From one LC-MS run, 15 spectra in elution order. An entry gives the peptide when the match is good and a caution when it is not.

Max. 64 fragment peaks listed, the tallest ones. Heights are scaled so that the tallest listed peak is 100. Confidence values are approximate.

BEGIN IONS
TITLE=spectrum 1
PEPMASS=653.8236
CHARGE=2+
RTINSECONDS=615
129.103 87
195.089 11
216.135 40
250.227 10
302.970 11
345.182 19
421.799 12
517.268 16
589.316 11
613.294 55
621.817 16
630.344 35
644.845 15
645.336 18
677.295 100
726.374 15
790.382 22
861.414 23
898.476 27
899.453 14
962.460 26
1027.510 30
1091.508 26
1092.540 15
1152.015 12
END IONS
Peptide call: SKETAIPED[+14.0157]M[+15.9949]R 0.60 or SKETAIPE[+14.0157]DM[+15.9949]R 0.25
Assigned peaks for the leading candidate: 677.30 (y5); 790.38 (y6 +I); 861.41 (y7 +A); 962.46 (y8 +T); 1091.51 (y9 +E); 216.14 (b2 +SK); 345.18 (b3 +E); 517.27 (b5 +TA); 630.34 (b6 +I); 613.29 (y5-CH4SO); 1027.51 (y9-CH4SO)

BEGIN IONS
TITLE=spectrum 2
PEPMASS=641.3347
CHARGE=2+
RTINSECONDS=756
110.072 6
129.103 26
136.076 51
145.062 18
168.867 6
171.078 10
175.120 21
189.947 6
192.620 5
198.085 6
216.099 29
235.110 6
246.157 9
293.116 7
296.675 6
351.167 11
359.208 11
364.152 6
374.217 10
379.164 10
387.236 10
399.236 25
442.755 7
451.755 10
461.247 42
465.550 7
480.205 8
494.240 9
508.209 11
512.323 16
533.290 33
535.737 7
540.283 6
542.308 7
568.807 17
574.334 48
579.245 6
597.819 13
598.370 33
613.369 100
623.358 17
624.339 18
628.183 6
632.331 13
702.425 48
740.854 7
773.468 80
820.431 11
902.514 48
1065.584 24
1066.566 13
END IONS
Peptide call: SGAYEAKLSQAR as its M+1 isotope 0.99
PTMs: none; Explained intensity: 62%; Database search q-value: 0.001
Assigned peaks: 175.12 (y1 +R); 246.16 (y2 +A); 374.22 (y3 +Q); 461.25 (y4 +S); 574.33 (y5 +L); 702.43 (y6 +K); 773.47 (y7 +A); 387.24 (y7++); 902.51 (y8 +E); 451.76 (y8++); 1065.58 (y9 +Y); 533.29 (y9++); 568.81 (y10++ +A); 145.06 (b2 +SG); 216.10 (b3 +A); 379.16 (b4 +Y); 508.21 (b5 +E); 579.25 (b6 +A); 820.43 (b8 +KL); 442.76 (y8-H2O++); 198.09 (b3-H2O); 351.17 (a4); 632.33 (precursor-NH3++); 235.11 (internal AY); 293.12 (internal YE); 364.15 (internal AYE); 136.08 (immonium Y)

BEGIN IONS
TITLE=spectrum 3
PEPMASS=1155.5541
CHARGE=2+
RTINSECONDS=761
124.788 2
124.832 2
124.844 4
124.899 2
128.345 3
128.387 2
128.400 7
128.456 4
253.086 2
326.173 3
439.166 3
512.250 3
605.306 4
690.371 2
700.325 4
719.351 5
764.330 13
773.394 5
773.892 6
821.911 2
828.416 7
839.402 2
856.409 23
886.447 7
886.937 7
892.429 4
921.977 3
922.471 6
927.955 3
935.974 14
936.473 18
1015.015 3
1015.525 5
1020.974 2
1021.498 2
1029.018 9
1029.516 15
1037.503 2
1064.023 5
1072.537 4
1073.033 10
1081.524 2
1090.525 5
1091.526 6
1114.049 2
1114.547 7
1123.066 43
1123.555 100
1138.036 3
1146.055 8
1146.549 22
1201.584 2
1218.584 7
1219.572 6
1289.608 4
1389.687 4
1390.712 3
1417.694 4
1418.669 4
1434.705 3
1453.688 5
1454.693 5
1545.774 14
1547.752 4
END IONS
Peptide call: VYRGENHPHQAQKPEVWSM[+15.9949] as its M+1 isotope 0.99
PTMs: oxidation on M19; Explained intensity: 52%; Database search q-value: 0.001
Assigned peaks: 253.09 (y2 +SM[+15.9949]); 439.17 (y3 +W); 764.33 (y6 +PEV); 892.43 (y7 +K); 1091.53 (y9 +AQ); 1219.57 (y10 +Q); 1453.69 (y12 +PH); 605.31 (b5); 719.35 (b6 +N); 856.41 (b7 +H); 1090.53 (b9 +PH); 1218.58 (b10 +Q); 1289.61 (b11 +A); 1417.69 (b12 +Q); 1545.77 (b13 +K); 773.39 (b13++); 821.91 (b14++ +P); 886.45 (b15++ +E); 935.97 (b16++ +V); 1029.02 (b17++ +W); 1072.54 (b18++ +S); 1201.58 (y10-H2O); 1064.02 (b18-NH3++); 828.42 (a7); 1389.69 (a12); 1146.06 (precursor-H2O++); 1146.55 (precursor-NH3++); 326.17 (internal PEV); 512.25 (internal PEVW); 690.37 (internal PHQAQK); 773.89 (b13++ isotope); 936.47 (b16++ isotope); 1029.52 (b17++ isotope); 1073.03 (b18++ isotope); 1454.69 (y12 isotope)

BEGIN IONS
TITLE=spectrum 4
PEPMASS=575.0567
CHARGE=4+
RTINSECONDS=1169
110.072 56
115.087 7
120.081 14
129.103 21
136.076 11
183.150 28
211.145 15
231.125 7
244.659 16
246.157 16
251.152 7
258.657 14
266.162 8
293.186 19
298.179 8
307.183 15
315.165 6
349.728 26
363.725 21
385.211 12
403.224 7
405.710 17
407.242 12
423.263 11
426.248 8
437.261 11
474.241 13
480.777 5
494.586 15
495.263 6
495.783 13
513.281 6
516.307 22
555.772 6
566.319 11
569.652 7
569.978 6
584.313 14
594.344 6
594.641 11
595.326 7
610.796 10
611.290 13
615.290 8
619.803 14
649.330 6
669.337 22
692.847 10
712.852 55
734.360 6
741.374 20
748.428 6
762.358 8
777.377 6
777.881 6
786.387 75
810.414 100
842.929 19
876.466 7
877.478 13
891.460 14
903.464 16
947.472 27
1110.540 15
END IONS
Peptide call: HKHLPLFSVQYHPEASPGPR 0.75
Assigned peaks: 426.25 (y4); 513.28 (y5 +S); 584.31 (y6 +A); 810.41 (y8 +PE); 405.71 (y8++); 947.47 (y9 +H); 474.24 (y9++); 1110.54 (y10 +Y); 555.77 (y10++); 619.80 (y11++ +Q); 669.34 (y12++ +V); 712.85 (y13++ +S); 786.39 (y14++ +F); 842.93 (y15++ +L); 891.46 (y16++ +P); 594.64 (y16+++); 266.16 (b2 +HK); 403.22 (b3 +H); 516.31 (b4 +L); 258.66 (b4++); 307.18 (b5++ +P); 363.73 (b6++ +L); 437.26 (b7++ +F); 480.78 (b8++ +S); 594.34 (b10++ +VQ); 610.80 (y11-H2O++); 611.29 (y11-NH3++); 777.38 (y14-H2O++); 777.88 (y14-NH3++); 385.21 (b3-H2O); 298.18 (b5-H2O++); 183.15 (internal LP-CO); 211.15 (internal LP); 251.15 (internal HL); 315.17 (internal SVQ); 110.07 (immonium H); 120.08 (immonium F); 136.08 (immonium Y)

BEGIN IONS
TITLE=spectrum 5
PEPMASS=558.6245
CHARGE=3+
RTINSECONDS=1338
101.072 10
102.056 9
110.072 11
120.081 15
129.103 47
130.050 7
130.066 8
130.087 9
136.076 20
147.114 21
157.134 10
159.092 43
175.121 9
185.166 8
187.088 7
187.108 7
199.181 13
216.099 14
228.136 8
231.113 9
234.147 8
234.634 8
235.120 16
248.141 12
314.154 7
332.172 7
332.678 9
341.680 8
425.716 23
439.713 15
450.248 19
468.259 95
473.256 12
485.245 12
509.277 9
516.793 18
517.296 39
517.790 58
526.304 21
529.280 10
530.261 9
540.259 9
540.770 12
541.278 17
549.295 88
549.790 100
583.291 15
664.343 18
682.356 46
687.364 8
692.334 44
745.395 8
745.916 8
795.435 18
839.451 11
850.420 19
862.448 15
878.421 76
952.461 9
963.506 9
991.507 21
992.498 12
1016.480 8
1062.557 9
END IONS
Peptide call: SGVREYWIVDPHSK as its M+1 isotope 0.99
PTMs: none; Explained intensity: 48%; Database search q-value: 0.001
Assigned peaks: 147.11 (y1 +K); 234.15 (y2 +S); 468.26 (y4 +PH); 234.63 (y4++); 583.29 (y5 +D); 682.36 (y6 +V); 341.68 (y6++); 795.44 (y7 +I); 529.28 (b5); 692.33 (b6 +Y); 878.42 (b7 +W); 439.71 (b7++); 991.51 (b8 +I); 129.10 (y1-H2O); 130.09 (y1-NH3); 450.25 (y4-H2O); 664.34 (y6-H2O); 332.68 (y6-H2O++); 963.51 (y8-H2O); 850.42 (a7); 235.12 (internal PH); 102.06 (immonium E); 110.07 (immonium H); 136.08 (immonium Y); 159.09 (immonium W)

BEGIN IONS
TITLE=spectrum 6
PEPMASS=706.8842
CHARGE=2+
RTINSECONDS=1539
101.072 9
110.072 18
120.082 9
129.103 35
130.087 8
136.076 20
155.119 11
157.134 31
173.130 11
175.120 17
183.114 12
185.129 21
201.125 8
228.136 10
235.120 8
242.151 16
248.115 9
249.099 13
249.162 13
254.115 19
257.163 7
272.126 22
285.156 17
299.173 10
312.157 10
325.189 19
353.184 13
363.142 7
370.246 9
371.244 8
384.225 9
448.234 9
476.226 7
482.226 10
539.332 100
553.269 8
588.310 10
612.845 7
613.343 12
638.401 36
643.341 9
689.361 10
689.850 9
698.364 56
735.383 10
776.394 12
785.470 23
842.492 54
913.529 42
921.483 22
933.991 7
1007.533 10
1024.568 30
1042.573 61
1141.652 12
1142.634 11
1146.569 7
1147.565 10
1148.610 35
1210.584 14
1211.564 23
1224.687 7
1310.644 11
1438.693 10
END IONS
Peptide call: STT[-18.0106]VEAGFVPAPVR 0.80
Assigned peaks: 175.12 (y1 +R); 371.24 (y3 +PV); 539.33 (y5 +PA); 638.40 (y6 +V); 785.47 (y7 +F); 842.49 (y8 +G); 913.53 (y9 +A); 1042.57 (y10 +E); 1141.65 (y11 +V); 1224.69 (y12 +T[-18.0106]); 612.85 (y12++); 272.13 (b3 +STT[-18.0106]); 257.16 (y2-NH3); 1024.57 (y10-H2O); 254.12 (b3-H2O); 353.18 (b4-H2O); 482.23 (b5-H2O); 553.27 (b6-H2O); 698.36 (precursor-NH3++); 155.12 (internal T[-18.0106]V-CO); 183.11 (internal T[-18.0106]V); 312.16 (internal T[-18.0106]VE); 120.08 (immonium F)

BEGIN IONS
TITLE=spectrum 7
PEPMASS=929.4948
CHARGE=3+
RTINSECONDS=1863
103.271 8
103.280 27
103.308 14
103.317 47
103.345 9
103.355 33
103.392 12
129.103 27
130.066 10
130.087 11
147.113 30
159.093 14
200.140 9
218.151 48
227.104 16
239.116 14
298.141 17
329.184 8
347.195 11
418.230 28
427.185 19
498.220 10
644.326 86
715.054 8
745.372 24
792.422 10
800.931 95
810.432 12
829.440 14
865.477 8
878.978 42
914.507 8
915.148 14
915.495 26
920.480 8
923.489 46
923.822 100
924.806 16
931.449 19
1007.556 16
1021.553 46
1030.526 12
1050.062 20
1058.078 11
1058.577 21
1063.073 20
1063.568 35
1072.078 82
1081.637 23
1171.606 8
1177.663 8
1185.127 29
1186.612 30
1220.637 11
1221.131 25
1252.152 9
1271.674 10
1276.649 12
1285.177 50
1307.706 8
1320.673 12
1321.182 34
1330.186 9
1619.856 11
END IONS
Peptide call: none found

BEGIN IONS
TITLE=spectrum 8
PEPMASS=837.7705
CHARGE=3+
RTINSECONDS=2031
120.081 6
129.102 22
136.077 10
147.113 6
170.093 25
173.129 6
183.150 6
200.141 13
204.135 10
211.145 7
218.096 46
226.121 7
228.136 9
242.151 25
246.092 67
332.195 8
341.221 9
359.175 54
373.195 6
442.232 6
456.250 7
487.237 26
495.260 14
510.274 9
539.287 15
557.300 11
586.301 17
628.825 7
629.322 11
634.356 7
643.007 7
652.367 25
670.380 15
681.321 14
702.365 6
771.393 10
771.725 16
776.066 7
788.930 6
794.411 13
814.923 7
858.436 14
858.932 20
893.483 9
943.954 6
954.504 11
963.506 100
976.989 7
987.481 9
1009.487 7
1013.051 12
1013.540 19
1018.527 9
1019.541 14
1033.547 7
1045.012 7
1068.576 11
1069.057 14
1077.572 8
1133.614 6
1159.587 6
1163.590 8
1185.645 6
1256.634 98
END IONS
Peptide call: no confident match

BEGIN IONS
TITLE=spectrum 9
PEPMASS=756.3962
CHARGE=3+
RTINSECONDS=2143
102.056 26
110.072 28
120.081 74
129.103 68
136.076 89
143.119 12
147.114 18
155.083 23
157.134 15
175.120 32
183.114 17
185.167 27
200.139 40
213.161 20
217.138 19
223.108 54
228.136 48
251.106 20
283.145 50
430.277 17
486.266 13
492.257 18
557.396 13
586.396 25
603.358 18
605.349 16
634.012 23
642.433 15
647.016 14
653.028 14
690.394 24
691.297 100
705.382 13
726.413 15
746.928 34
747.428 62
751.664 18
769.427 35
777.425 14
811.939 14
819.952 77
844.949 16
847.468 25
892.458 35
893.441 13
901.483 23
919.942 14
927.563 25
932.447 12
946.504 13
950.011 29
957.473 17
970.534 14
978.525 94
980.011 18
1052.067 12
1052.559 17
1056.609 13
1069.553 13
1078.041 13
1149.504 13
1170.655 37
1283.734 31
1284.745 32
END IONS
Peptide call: YFGPYTSAGAVHETLDLLRR as its M+1 isotope 0.90
PTMs: none; Explained intensity: 36%; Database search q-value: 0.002
Assigned peaks: 175.12 (y1 +R); 557.40 (y4 +LLR); 690.39 (y12++); 769.43 (y14++ +SA); 819.95 (y15++ +T); 901.48 (y16++ +Y); 950.01 (y17++ +P); 978.53 (y18++ +G); 1052.07 (y19++ +F); 283.15 (a2); 228.14 (internal GAV); 102.06 (immonium E); 110.07 (immonium H); 120.08 (immonium F); 136.08 (immonium Y)

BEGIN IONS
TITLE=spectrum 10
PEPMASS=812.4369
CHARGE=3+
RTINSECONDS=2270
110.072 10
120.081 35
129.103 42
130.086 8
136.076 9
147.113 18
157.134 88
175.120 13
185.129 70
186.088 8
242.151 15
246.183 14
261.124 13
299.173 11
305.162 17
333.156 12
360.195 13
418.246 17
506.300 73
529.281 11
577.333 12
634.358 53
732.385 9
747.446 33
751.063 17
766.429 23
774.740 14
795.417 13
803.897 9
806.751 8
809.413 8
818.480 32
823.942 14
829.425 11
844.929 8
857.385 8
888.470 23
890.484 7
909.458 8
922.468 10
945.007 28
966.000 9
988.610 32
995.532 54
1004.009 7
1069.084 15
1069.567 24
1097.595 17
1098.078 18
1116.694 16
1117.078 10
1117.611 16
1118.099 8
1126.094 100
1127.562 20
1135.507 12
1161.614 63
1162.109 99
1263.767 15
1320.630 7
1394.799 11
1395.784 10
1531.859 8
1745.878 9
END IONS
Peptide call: IAGGFTLEDHMFKGLAIGAPYVK 0.99
PTMs: none; Explained intensity: 77%; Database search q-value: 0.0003
Assigned peaks: 147.11 (y1 +K); 246.18 (y2 +V); 506.30 (y4 +PY); 577.33 (y5 +A); 634.36 (y6 +G); 747.45 (y7 +I); 818.48 (y8 +A); 1116.69 (y11 +KGL); 1263.77 (y12 +F); 1394.80 (y13 +M); 1531.86 (y14 +H); 766.43 (y14++); 823.94 (y15++ +D); 888.47 (y16++ +E); 945.01 (y17++ +L); 995.53 (y18++ +T); 1126.09 (y21++ +GGF); 751.06 (y21+++); 1161.61 (y22++ +A); 774.74 (y22+++); 185.13 (b2 +IA); 242.15 (b3 +G); 299.17 (b4 +G); 809.41 (b15++); 844.93 (b16++ +A); 129.10 (y1-H2O); 130.09 (y1-NH3); 1117.08 (y21-H2O++); 529.28 (b6-H2O); 157.13 (a2); 806.75 (precursor-NH3+++); 186.09 (internal AGG); 261.12 (internal PY); 333.16 (internal AGGF); 360.20 (internal PYV); 110.07 (immonium H); 120.08 (immonium F); 136.08 (immonium Y); 1162.11 (y22++ isotope)

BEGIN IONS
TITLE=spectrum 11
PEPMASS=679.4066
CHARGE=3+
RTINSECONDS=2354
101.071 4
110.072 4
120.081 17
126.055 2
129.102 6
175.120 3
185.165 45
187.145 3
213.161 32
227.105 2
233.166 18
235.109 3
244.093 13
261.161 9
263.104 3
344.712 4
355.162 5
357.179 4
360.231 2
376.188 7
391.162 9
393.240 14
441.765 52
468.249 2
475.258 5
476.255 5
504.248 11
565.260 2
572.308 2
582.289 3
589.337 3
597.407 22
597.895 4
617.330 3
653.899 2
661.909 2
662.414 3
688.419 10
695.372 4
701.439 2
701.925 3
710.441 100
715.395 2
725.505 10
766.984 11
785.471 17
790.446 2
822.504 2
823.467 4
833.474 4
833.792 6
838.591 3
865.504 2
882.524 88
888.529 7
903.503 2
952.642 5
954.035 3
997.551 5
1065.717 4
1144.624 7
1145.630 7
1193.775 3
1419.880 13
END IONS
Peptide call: IFDQIPEGALNIKPIRVL 0.99
PTMs: none; Explained intensity: 49%; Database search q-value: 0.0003
Assigned peaks: 597.41 (y5); 725.51 (y6 +K); 838.59 (y7 +I); 952.64 (y8 +N); 1065.72 (y9 +L); 1193.78 (y11 +GA); 661.91 (y12++ +E); 1419.88 (y13 +P); 710.44 (y13++); 766.98 (y14++ +I); 888.53 (y16++ +DQ); 261.16 (b2 +IF); 376.19 (b3 +D); 504.25 (b4 +Q); 617.33 (b5 +I); 213.16 (y2-H2O); 701.44 (y13-H2O++); 701.93 (y13-NH3++); 822.50 (y15-NH3++); 233.17 (a2); 476.26 (a4); 589.34 (a5); 355.16 (internal PEGA); 357.18 (internal DQI); 391.16 (internal FDQ); 468.25 (internal QIPE); 582.29 (internal PEGALN); 101.07 (immonium Q); 120.08 (immonium F); 662.41 (y12++ isotope)

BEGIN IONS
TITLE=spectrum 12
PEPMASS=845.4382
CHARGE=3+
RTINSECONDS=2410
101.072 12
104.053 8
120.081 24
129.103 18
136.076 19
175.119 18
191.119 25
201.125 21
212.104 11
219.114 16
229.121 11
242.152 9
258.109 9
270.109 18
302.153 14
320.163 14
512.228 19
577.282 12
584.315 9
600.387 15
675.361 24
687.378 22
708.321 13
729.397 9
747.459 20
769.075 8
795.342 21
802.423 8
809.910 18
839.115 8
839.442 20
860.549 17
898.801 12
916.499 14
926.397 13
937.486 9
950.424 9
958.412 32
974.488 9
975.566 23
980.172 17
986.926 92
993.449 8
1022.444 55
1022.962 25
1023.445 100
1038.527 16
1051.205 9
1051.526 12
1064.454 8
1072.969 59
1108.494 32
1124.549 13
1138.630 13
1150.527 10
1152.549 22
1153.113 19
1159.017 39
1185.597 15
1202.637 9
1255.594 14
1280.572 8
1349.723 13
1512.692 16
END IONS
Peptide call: VQKGVNFE[+14.0157]PGDPNYDLFQLAIR 0.20 or VQK[+14.0157]GVNFEPGDPNYDLFQLAIR 0.10
Assigned peaks for the leading candidate: 175.12 (y1 +R); 600.39 (y5); 747.46 (y6 +F); 860.55 (y7 +L); 975.57 (y8 +D); 1138.63 (y9 +Y); 1349.72 (y11 +PN); 675.36 (y11++); 809.91 (y14++ +PGD); 916.50 (b8); 1185.60 (b11 +PGD); 839.44 (precursor-H2O+++); 270.11 (internal PGD); 101.07 (immonium Q); 120.08 (immonium F); 136.08 (immonium Y)

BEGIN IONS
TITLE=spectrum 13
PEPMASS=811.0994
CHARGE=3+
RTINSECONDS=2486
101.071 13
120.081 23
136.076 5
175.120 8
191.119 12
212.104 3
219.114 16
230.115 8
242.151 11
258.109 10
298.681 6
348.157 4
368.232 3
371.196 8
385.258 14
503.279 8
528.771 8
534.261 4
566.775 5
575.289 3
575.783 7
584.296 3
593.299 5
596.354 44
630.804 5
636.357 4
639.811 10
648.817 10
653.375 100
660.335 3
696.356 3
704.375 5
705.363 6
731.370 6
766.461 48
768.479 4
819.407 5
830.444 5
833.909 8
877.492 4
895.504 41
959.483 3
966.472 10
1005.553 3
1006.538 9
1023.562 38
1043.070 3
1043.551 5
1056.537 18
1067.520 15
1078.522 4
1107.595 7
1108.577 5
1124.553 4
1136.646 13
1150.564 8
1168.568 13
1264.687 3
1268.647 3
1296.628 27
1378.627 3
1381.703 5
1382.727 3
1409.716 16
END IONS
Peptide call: FAETVQ[+0.9840]EM[+15.9949]VNELKKLGPNPLR as its M+1 isotope 0.60 or FAETVQEM[+15.9949]VN[+0.9840]ELKKLGPNPLR as its M+1 isotope 0.20 or FAETVQEM[+15.9949]VNELKKLGPNPLR as its M+2 isotope 0.10
Assigned peaks for the leading candidate: 175.12 (y1 +R); 385.26 (y3 +PL); 596.35 (y5 +PN); 298.68 (y5++); 653.38 (y6 +G); 766.46 (y7 +L); 877.49 (y15++); 219.11 (b2 +FA); 348.16 (b3 +E); 368.23 (y3-NH3); 191.12 (a2); 120.08 (immonium F)

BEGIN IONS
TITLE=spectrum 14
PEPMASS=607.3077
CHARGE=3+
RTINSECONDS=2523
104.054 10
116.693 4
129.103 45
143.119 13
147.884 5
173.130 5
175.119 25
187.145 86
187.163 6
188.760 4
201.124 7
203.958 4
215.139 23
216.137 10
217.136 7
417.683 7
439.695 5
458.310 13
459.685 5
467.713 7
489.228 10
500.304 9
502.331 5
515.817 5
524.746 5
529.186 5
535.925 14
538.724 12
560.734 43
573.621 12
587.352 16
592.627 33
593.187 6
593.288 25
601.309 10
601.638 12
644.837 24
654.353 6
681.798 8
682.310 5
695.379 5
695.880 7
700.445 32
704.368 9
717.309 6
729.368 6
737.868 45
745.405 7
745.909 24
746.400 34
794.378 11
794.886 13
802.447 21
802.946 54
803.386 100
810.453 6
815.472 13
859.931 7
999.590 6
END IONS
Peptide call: TLMGEPAPAVDLEALVR with a potassium ion in place of a proton (+37.956 Da) (unlocalised) 0.90
Assigned peaks: 175.12 (y1 +R); 458.31 (y4 +ALV); 587.35 (y5 +E); 644.84 (y12++); 737.87 (y14++ +GE); 803.39 (y15++ +M); 535.93 (y15+++); 859.93 (y16++ +L); 573.62 (y16+++); 215.14 (b2 +TL); 794.38 (y15-H2O++); 187.15 (a2); 601.31 (precursor-H2O+++); 104.05 (immonium M); 601.64 (precursor-H2O+++ isotope); 794.89 (y15-H2O++ isotope)

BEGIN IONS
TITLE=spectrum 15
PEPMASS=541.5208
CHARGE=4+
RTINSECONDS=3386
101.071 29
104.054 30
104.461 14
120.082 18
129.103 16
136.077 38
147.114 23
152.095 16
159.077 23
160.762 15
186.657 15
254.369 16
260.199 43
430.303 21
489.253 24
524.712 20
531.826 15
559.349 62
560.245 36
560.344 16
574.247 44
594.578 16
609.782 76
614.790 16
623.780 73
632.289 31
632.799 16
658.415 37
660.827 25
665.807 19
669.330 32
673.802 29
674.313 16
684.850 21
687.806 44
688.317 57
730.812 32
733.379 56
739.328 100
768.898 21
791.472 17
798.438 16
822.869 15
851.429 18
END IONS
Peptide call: unassigned

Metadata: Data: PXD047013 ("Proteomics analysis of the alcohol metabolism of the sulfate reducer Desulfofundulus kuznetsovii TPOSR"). Sample from Desulfofundulus sp. TPOSR. Experimental condition: strain: TPOSR (DSM 110707); genome: GCF_011393055.1; material: cells; treatment: lactate (20 mM) as electron donor; time: mid-exponential phase. For digestion, trypsin was used. Fragmentation: HCD; instrument: Orbitrap Exploris 480.